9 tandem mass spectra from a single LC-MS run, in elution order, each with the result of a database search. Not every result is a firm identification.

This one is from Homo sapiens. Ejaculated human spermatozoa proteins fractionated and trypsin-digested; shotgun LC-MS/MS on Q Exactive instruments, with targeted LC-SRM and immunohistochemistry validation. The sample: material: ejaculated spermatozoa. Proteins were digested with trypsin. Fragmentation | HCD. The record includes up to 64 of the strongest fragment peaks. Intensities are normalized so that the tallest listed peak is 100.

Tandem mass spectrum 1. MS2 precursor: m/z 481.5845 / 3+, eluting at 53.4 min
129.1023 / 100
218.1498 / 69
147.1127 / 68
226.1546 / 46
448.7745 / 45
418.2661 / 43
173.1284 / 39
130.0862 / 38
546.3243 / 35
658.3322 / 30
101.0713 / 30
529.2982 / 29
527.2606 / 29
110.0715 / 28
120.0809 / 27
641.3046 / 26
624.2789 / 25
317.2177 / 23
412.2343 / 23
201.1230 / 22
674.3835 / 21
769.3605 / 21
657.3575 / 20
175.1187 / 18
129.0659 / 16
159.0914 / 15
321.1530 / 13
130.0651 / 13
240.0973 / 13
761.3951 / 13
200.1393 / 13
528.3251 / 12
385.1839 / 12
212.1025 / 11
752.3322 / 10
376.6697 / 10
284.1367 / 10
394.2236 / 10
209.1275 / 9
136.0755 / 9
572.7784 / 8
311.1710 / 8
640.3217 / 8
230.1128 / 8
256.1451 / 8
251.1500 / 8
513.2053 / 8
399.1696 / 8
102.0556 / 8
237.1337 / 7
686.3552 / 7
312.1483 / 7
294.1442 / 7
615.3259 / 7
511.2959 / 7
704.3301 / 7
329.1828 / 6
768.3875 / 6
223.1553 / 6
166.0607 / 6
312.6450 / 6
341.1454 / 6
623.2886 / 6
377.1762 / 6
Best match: KPWDNQQQTVAK, probability 99%
Chemical formula: C63H99N19O20; Error: +0.2 ppm
Fragment ions: 147.1127: y1, 218.1498: y2, 317.2177: y3, 418.2661: y4, 546.3243: y5, 674.3835: y6, 226.1546: b2, 412.2343: b3, 527.2606: b4, 641.3046: b5, 321.1530: b5 2+, 769.3605: b6, 385.1839: b6 2+, 129.1023: y1-H2O, 130.0862: y1-NH3, 200.1393: y2-H2O, 201.1230: y2-NH3, 529.2982: y5-NH3, 657.3575: y6-NH3, 329.1828: y6-NH3 2+, 209.1275: b2-NH3, 394.2236: b3-H2O, 623.2886: b5-H2O, 624.2789: b5-NH3, 312.1483: b5-H2O 2+, 312.6450: b5-NH3 2+, 752.3322: b6-NH3, 376.6697: b6-NH3 2+, 212.1025: internal-QT-H2O, 230.1128: internal-QT, 256.1451: internal-PW-CO, 284.1367: internal-PW, 513.2053: internal-PWDN, 101.0713: immonium Q, 159.0914: immonium W

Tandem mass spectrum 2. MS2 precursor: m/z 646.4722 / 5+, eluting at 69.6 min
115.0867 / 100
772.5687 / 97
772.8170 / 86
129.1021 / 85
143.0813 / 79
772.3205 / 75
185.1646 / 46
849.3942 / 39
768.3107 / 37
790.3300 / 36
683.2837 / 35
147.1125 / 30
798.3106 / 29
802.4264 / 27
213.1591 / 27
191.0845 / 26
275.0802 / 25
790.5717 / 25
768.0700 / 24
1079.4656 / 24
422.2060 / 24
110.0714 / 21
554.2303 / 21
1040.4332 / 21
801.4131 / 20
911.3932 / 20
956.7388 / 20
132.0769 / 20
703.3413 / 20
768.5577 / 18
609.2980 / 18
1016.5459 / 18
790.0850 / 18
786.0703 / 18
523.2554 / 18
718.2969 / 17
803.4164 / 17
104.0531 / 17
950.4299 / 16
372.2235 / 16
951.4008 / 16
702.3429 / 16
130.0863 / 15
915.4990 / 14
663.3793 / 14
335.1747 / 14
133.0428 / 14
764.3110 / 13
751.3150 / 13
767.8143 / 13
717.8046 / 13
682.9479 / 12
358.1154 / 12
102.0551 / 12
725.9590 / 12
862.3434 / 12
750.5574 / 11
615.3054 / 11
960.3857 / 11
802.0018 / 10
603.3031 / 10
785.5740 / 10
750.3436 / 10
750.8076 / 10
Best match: AASMSNRSDKAEEQC[Carbamidomethyl]Q[Deamidated]EHQELDC[Carbamidomethyl]TSGMK, probability 40%; AASMSNRSDKAEEQC[Carbamidomethyl]QEHQ[Deamidated]ELDC[Carbamidomethyl]TSGMK, probability 30%; AASMSN[Deamidated]RSDKAEEQC[Carbamidomethyl]QEHQELDC[Carbamidomethyl]TSGMK, probability 10%; AASMSNRSDKAEEQ[Deamidated]C[Carbamidomethyl]QEHQELDC[Carbamidomethyl]TSGMK, probability 10%
The site of the modification is ambiguous.
Fragment ions for the first candidate: 147.1125: y1, 335.1747: y3, 422.2060: y4, 523.2554: y5, 683.2837: y6, 798.3106: y7, 911.3932: y8, 1040.4332: y9, 717.8046: y12 2+, 862.3434: y14 2+, 956.7388: y24 3+, 143.0813: b2, 129.1021: y1-H2O, 130.0863: y1-NH3, 115.0867: a2, 102.0551: immonium E, 104.0531: immonium M, 110.0714: immonium H, 133.0428: immonium C(cam)

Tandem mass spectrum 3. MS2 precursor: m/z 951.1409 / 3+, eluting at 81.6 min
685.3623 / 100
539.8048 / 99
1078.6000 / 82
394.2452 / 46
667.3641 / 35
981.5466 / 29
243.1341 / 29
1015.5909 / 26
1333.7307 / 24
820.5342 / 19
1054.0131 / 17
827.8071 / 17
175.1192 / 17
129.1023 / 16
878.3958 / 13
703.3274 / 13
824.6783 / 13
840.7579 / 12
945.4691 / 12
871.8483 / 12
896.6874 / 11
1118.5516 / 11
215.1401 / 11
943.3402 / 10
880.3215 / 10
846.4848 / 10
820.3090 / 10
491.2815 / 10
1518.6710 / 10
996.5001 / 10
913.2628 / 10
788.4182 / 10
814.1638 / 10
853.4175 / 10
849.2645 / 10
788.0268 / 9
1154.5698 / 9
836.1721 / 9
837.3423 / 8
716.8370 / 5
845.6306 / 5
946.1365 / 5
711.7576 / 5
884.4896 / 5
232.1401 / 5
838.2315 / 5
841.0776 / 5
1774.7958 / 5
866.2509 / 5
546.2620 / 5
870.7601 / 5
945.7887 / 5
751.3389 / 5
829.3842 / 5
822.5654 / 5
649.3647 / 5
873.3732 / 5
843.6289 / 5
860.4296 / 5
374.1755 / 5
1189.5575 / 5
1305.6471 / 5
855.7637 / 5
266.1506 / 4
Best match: LEMTAAKN[Deamidated]TNNNQSPSAPPAKPPSTQR, probability 85%
Chemical formula: C118H195N37O43S; Error: +2.8 ppm
Fragment ions: 175.1192: y1, 685.3623: y6, 884.4896: y8, 981.5466: y9, 491.2815: y9 2+, 1078.6000: y10, 539.8048: y10 2+, 1333.7307: y13, 667.3641: y13 2+, 996.5001: y19 2+, 1054.0131: y20 2+, 243.1341: b2, 374.1755: b3, 546.2620: b5, 860.4296: b8, 1189.5575: b11, 1518.6710: b14, 751.3389: b14-NH3 2+, 878.3958: b17-H2O 2+, 215.1401: a2, 945.4691: parent-NH3 3+, 266.1506: internal-APP, 394.2452: internal-PPAK

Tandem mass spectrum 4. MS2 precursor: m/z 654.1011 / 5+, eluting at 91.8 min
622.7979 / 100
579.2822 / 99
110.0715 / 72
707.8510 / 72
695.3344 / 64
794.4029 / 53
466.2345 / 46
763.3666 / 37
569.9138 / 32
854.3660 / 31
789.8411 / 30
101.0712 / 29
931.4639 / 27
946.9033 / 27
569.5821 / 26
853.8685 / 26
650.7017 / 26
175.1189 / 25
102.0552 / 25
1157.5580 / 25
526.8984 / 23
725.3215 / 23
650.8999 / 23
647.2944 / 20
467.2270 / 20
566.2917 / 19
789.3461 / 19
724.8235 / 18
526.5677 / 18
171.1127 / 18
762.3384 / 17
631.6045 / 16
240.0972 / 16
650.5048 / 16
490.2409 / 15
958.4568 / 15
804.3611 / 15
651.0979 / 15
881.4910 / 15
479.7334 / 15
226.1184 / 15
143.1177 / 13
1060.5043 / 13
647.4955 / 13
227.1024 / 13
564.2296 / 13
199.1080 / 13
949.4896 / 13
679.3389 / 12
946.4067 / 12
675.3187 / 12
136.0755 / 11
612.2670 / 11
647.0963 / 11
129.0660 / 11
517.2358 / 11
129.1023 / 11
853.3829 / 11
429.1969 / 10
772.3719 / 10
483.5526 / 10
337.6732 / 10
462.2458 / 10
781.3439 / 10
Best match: QQLHGQEQGHHGQEEQ[Deamidated]GLSPEHVEVYER, probability 70%; Q[Deamidated]QLHGQEQGHHGQEEQGLSPEHVEVYER, probability 5%
The site of the modification is ambiguous.
Fragment ions for the first candidate: 175.1189: y1, 467.2270: y3, 566.2917: y4, 695.3344: y5, 794.4029: y6, 931.4639: y7, 466.2345: y7 2+, 1060.5043: y8, 1157.5580: y9, 579.2822: y9 2+, 622.7979: y10 2+, 679.3389: y11 2+, 707.8510: y12 2+, 772.3719: y13 2+, 763.3666: y13-H2O 2+, 240.0972: b2-NH3, 490.2409: b4-NH3, 675.3187: b6-NH3, 337.6732: b6-H2O 2+, 804.3611: b7-NH3, 724.8235: b13-NH3 2+, 789.3461: b14-NH3 2+, 853.8685: b15-NH3 2+, 946.4067: b17-H2O 2+, 946.9033: b17-NH3 2+, 101.0712: a1, 650.5048: parent-H2O 5+, 650.7017: parent-NH3 5+, 143.1177: internal-GL-CO, 171.1127: internal-GL, 199.1080: internal-PE-CO, 227.1024: internal-PE, 429.1969: internal-EQ[Deamidated]GL, 102.0552: immonium E, 110.0715: immonium H, 136.0755: immonium Y, 650.8999: parent-NH3 5+ isotope, 651.0979: parent-NH3 5+ 2nd isotope, 725.3215: b13-NH3 2+ isotope, 789.8411: b14-NH3 2+ isotope, 854.3660: b15-NH3 2+ isotope

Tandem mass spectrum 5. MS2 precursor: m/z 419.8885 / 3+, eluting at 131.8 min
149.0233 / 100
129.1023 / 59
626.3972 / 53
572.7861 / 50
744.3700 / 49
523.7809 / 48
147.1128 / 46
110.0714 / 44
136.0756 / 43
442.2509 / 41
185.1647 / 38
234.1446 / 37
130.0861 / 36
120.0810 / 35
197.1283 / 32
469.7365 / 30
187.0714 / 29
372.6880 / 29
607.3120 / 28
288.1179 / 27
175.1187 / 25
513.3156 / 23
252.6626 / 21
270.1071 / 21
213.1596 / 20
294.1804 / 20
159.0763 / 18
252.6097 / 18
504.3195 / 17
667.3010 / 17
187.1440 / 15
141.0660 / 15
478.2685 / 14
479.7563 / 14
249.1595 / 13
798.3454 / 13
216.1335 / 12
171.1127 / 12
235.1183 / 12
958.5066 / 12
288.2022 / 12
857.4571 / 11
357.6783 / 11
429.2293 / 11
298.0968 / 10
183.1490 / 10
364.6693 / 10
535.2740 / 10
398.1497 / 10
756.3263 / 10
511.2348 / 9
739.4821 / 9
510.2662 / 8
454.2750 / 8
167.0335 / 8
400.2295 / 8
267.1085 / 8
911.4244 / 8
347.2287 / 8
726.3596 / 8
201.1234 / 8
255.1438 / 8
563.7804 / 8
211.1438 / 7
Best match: IGETLHEMLSK, probability 99%
Chemical formula: C54H92N14O18S; Error: +0.2 ppm
Fragment ions: 147.1128: y1, 234.1446: y2, 347.2287: y3, 478.2685: y4, 607.3120: y5, 744.3700: y6, 372.6880: y6 2+, 857.4571: y7, 429.2293: y7 2+, 958.5066: y8, 479.7563: y8 2+, 572.7861: y10 2+, 171.1127: b2, 911.4244: b8, 129.1023: y1-H2O, 130.0861: y1-NH3, 216.1335: y2-H2O, 726.3596: y6-H2O, 535.2740: y9-H2O 2+, 563.7804: y10-H2O 2+, 270.1071: internal-GET-H2O, 288.1179: internal-GET, 398.1497: internal-HEM, 511.2348: internal-LHEM, 110.0714: immonium H

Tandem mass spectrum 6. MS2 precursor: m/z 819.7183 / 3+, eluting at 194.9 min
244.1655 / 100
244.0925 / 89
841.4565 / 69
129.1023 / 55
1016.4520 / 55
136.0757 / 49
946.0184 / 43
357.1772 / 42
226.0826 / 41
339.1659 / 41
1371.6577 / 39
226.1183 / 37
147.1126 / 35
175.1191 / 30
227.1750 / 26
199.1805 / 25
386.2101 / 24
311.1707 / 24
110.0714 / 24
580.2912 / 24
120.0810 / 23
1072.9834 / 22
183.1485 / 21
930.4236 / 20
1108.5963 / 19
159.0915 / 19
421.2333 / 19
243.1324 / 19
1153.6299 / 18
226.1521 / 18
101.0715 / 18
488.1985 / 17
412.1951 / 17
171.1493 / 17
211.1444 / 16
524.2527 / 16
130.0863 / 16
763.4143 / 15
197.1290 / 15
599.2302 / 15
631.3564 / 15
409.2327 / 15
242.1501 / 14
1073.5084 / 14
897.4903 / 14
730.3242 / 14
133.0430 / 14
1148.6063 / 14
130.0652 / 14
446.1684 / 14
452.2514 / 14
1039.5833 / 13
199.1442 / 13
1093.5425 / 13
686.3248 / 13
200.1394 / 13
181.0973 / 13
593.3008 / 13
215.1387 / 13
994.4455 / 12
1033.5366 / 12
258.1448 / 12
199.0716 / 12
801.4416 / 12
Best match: ENLLEDDKEPC[Carbamidomethyl]C[Carbamidomethyl]LPQWSVPK, probability 90%
Chemical formula: C106H165N27O36S2; Error: -0.9 ppm
Fragment ions: 147.1126: y1, 244.1655: y2, 841.4565: y7, 421.2333: y7 2+, 1371.6577: y11, 686.3248: y11 2+, 994.4455: y16 2+, 244.0925: b2, 357.1772: b3, 129.1023: y1-H2O, 130.0863: y1-NH3, 226.0826: b2-H2O, 339.1659: b3-H2O, 452.2514: b4-H2O, 412.1951: internal-PQW, 488.1985: internal-EDDK, 101.0715: immonium Q, 133.0430: immonium C(cam), 159.0915: immonium W

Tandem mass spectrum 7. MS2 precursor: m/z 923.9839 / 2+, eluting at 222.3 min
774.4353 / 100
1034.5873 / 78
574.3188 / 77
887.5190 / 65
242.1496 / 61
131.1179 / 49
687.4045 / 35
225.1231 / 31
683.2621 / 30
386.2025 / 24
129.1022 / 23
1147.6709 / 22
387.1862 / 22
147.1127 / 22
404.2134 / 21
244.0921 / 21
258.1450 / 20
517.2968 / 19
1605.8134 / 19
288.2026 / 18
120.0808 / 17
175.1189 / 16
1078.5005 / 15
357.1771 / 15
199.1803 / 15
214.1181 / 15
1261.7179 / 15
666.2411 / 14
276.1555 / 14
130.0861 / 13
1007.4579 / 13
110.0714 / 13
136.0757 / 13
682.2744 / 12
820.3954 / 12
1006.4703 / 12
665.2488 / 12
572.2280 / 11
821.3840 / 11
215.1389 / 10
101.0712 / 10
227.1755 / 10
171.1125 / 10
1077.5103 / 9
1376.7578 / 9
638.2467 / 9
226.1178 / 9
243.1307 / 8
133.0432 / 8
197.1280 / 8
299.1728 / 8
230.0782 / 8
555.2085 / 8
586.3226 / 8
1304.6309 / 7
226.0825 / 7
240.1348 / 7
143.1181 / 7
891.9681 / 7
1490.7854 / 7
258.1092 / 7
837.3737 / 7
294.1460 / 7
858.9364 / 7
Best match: IQDNN[Deamidated]NLFLSLGLQEK, probability 75%; IQDN[Deamidated]NNLFLSLGLQEK, probability 20%
The site of the modification is ambiguous.
Fragment ions for the first candidate: 147.1127: y1, 276.1555: y2, 404.2134: y3, 517.2968: y4, 574.3188: y5, 687.4045: y6, 774.4353: y7, 887.5190: y8, 1034.5873: y9, 1147.6709: y10, 1261.7179: y11, 1490.7854: y13, 1605.8134: y14, 242.1496: b2, 357.1771: b3, 129.1022: y1-H2O, 130.0861: y1-NH3, 258.1450: y2-H2O, 386.2025: y3-H2O, 387.1862: y3-NH3, 225.1231: b2-NH3, 682.2744: b6-H2O, 683.2621: b6-NH3, 143.1181: internal-LG-CO, 171.1125: internal-LG, 230.0782: internal-DN, 244.0921: internal-QD, 258.1092: internal-QE, 299.1728: internal-GLQ, 101.0712: immonium Q, 120.0808: immonium F

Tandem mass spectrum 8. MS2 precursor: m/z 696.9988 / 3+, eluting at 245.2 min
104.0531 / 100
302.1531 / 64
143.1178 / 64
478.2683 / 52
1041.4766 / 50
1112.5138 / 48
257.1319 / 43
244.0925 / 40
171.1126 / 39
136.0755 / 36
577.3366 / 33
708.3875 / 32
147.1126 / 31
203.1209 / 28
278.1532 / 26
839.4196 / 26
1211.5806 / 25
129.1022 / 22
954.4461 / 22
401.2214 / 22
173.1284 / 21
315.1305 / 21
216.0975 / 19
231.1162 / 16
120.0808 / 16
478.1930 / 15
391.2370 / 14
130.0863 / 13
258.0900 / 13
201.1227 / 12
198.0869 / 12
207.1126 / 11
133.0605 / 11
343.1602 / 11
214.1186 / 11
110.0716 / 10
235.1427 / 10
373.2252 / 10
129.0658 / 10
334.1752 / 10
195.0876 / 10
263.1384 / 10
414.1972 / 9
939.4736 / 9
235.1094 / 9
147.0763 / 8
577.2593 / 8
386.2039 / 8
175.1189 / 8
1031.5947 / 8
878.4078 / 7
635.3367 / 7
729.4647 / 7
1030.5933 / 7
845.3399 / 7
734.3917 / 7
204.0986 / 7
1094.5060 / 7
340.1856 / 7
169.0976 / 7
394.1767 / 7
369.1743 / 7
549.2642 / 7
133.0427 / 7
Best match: GLMVYAN[Deamidated]QVASDMMVSLMK, probability 70%; GLMVYANQ[Deamidated]VASDMMVSLMK, probability 25%
The site of the modification is ambiguous.
Fragment ions for the first candidate: 147.1126: y1, 278.1532: y2, 391.2370: y3, 478.2683: y4, 577.3366: y5, 839.4196: y7, 954.4461: y8, 1041.4766: y9, 1112.5138: y10, 1211.5806: y11, 171.1126: b2, 302.1531: b3, 401.2214: b4, 878.4078: b8, 129.1022: y1-H2O, 130.0863: y1-NH3, 373.2252: y3-H2O, 1094.5060: y10-H2O, 143.1178: a2, 173.1284: internal-SL-CO, 201.1227: internal-SL, 203.1209: internal-MV-CO, 207.1126: internal-YA-CO, 216.0975: internal-N[Deamidated]Q-CO, 231.1162: internal-MV, 235.1094: internal-YA, 235.1427: internal-VY-CO, 244.0925: internal-N[Deamidated]Q, 263.1384: internal-VY, 315.1305: internal-AN[Deamidated]Q, 334.1752: internal-VYA, 343.1602: internal-N[Deamidated]QV, 386.2039: internal-QVAS, 394.1767: internal-MVY, 414.1972: internal-AN[Deamidated]QV, 478.1930: internal-YAN[Deamidated]Q, 104.0531: immonium M, 136.0755: immonium Y

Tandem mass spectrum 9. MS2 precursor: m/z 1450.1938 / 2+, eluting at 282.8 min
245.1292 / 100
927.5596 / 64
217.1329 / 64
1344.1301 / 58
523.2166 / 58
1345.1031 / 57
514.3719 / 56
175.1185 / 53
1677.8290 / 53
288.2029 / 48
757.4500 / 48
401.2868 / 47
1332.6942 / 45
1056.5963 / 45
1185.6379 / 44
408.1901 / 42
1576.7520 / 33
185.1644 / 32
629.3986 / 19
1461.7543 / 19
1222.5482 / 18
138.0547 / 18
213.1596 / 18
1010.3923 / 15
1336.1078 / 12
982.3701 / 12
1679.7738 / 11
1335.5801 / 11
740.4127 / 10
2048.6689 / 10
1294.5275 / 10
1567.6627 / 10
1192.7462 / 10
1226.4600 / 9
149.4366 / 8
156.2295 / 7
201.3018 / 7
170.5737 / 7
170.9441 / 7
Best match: IVPFYN[Deamidated]GGNC[Carbamidomethyl]VTDEFEEGIQDIILR, probability 85%; IVPFYNGGN[Deamidated]C[Carbamidomethyl]VTDEFEEGIQDIILR, probability 15%
The site of the modification is ambiguous.
Chemical formula: C129H195N31O43S; Error: -0.5 ppm
Fragment ions for the first candidate: 175.1185: y1, 288.2029: y2, 401.2868: y3, 514.3719: y4, 629.3986: y5, 757.4500: y6, 927.5596: y8, 1056.5963: y9, 1185.6379: y10, 1332.6942: y11, 1461.7543: y12, 1677.8290: y14, 1344.1301: y23 2+, 213.1596: b2, 1222.5482: b11, 1567.6627: b14, 1335.5801: y23-NH3 2+, 185.1644: a2, 217.1329: internal-PF-CO, 245.1292: internal-PF, 408.1901: internal-PFY, 523.2166: internal-PFYN[Deamidated]